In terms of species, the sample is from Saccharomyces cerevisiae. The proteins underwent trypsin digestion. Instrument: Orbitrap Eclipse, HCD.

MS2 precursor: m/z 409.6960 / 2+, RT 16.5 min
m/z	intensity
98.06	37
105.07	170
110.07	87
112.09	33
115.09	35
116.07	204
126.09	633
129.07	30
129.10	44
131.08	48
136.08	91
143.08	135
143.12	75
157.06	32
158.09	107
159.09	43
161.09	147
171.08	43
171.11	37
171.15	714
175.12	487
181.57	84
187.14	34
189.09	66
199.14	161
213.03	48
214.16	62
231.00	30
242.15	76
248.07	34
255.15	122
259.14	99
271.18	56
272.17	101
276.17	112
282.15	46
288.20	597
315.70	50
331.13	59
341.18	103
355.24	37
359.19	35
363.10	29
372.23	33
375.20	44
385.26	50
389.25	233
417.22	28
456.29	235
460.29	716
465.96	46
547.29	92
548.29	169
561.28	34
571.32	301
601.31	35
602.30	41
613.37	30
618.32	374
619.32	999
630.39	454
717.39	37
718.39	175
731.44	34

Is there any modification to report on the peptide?
Yes. To be listed: carbamidomethylation on C2.

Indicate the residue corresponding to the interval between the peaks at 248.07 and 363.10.
Peak-to-peak difference 115.03; matches aspartate (D), residue mass 115.03.

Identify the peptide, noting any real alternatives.
SC(cam)DALPR
Conf.: near certain, 98%

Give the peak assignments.
| m/z | ion |
|---|---|
| 112.09 | Imm-R-NH3 |
| 158.09 | y1-NH3 |
| 175.12 | y1 |
| 248.07 | b2 |
| 255.15 | y2-NH3 |
| 272.17 | y2 |
| 363.10 | b3 |
| 385.26 | y3 |
| 456.29 | y4 |
| 571.32 | y5 |

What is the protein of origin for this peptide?
Inactive metallocarboxypeptidase ECM14 (ECM14, P38836), residues 323 to 329.

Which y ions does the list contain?
y1, y2, y3, y4 and y5.